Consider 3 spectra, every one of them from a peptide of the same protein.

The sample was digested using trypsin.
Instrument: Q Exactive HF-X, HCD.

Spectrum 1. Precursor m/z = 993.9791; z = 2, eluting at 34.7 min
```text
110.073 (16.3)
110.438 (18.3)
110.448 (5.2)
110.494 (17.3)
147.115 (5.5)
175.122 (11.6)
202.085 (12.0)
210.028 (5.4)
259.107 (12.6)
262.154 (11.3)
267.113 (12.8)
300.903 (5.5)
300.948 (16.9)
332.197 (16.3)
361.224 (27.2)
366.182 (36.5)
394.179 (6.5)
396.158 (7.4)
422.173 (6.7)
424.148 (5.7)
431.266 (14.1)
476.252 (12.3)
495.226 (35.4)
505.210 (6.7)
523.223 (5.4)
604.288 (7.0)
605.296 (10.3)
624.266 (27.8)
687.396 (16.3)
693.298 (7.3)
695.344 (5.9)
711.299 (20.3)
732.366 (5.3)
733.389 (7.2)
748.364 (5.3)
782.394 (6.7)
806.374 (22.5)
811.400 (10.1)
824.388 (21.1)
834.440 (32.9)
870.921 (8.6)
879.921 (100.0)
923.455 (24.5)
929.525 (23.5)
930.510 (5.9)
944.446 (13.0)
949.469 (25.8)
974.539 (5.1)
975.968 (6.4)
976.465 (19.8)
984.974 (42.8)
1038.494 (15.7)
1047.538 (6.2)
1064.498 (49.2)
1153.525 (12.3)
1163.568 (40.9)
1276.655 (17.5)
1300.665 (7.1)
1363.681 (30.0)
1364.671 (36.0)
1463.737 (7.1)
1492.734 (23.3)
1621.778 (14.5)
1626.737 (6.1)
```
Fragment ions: 110.073 immonium H, 175.122 y1, 262.154 y2, 267.113 int(EH), 361.224 y3, 366.182 b3, 396.158 int(EHE), 476.252 y4, 495.226 b4, 605.296 y5, 624.266 b5, 693.298 b6-H2O, 711.299 b6, 733.389 y6, 806.374 b7-H2O, 811.400 y14²⁺, 824.388 b7, 834.440 y7, 870.921 y15-H2O²⁺, 879.921 y15²⁺, 923.455 b8, 944.446 y16²⁺, 949.469 y8, 984.974 precursor-H2O²⁺, 1038.494 b9, 1064.498 y9, 1153.525 b10, 1163.568 y10, 1276.655 y11, 1363.681 y12, 1492.734 y13, 1621.778 y14, 1626.737 b14
Interpretation: VEHEESLVDDTKEDVSR 0.99
Likely co-fragmented peptide: NSGYTVDGAM[Oxidation]SQQTVVNAK [z=2] - 147.115 y1, 202.085 b2, 259.107 b3, 332.197 y3, 422.173 b4, 431.266 y4, 523.223 b5, 974.539 y9, 1364.671 y13, 1463.737 y14

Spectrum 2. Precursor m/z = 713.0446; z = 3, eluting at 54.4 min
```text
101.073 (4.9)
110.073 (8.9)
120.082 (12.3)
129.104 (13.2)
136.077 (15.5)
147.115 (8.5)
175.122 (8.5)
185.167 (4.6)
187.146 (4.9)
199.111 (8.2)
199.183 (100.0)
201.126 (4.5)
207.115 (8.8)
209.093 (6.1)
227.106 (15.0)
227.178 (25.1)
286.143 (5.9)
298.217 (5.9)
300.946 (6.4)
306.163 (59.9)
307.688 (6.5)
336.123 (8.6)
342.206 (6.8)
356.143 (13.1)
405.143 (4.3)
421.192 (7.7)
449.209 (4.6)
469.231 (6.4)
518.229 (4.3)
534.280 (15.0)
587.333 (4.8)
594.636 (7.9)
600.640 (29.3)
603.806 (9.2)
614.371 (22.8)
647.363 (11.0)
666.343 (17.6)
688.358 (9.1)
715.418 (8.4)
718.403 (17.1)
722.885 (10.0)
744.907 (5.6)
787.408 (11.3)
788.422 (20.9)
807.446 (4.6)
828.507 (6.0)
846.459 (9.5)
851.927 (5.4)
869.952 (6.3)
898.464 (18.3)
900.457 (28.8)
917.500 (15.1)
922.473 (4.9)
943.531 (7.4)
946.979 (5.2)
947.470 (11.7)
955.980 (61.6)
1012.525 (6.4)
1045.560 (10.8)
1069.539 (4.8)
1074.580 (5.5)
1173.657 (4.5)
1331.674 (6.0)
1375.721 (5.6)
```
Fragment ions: 101.073 immonium Q, 136.077 immonium Y, 175.122 y1, 199.183 a2, 201.126 int(SL), 227.178 b2, 286.143 int(IDG), 298.217 int(AIL), 306.163 y2, 336.123 int(DGY), 342.206 b3, 421.192 y3, 449.209 int(IDGY), 534.280 y4, 587.333 y10²⁺, 647.363 y5, 688.358 y12²⁺, 718.403 y6, 744.907 y13²⁺, 788.422 y14²⁺, 846.459 y7, 869.952 y15²⁺, 898.464 y16²⁺, 917.500 y8, 946.979 y17-H2O²⁺, 947.470 y17-NH3²⁺, 955.980 y17²⁺, 1012.525 y18²⁺, 1045.560 y9, 1173.657 y10, 1375.721 y12
Interpretation: LIDGYSLSDKQAQAILDMR 0.99

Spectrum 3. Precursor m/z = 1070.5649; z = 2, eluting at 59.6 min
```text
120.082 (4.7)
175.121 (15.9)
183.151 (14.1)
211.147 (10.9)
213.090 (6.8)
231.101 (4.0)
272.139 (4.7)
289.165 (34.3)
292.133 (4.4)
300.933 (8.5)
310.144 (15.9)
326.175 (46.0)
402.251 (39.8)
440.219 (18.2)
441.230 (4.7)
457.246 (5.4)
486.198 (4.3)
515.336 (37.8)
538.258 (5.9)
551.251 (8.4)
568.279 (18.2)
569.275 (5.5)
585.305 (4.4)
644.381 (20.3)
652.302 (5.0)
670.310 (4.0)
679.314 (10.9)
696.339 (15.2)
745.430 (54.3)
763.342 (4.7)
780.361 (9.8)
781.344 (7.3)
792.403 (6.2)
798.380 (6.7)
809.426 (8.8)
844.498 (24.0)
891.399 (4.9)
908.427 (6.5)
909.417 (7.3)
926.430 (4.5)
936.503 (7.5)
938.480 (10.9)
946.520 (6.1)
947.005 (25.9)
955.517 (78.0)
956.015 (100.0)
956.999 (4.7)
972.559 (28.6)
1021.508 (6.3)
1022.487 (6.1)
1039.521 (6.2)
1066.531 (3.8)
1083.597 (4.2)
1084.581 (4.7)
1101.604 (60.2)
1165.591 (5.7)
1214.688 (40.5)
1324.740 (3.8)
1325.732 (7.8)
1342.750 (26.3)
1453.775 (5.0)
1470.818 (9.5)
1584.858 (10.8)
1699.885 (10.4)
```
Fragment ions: 175.121 y1, 183.151 int(PL-CO), 211.147 int(PL), 213.090 b2-H2O, 231.101 b2, 272.139 y2-NH3, 289.165 y2, 310.144 b3-H2O, 326.175 int(PLD), 402.251 y3, 440.219 int(PLDN), 486.198 int(DNQQ), 515.336 y4, 538.258 b5-H2O, 568.279 int(PLDNQ), 644.381 y5, 652.302 b6-H2O, 670.310 b6, 696.339 int(PLDNQQ), 745.430 y6, 780.361 b7-H2O, 781.344 b7-NH3, 798.380 b7, 844.498 y7, 908.427 b8-H2O, 926.430 b8, 947.005 y16-NH3²⁺, 955.517 y16²⁺, 956.015 y16²⁺ 13C, 972.559 y8, 1021.508 b9-H2O, 1022.487 b9-NH3, 1039.521 b9, 1083.597 y9-H2O, 1084.581 y9-NH3, 1101.604 y9, 1214.688 y10, 1324.740 y11-H2O, 1325.732 y11-NH3, 1342.750 y11, 1453.775 y12-NH3, 1470.818 y12, 1584.858 y13, 1699.885 y14
Interpretation: ETPLDNQQIEQVTELLNR 0.99

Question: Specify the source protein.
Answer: DNA gyrase subunit A (gyrA, A0AB35FYR5, Leuconostoc gelidum).

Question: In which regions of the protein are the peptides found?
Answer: LIDGYSLSDKQAQAILDMR (410-428), VEHEESLVDDTKEDVSR (808-824), ETPLDNQQIEQVTELLNR (825-842).

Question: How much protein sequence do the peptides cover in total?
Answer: They account for 54 of the protein's 851 residues (6%).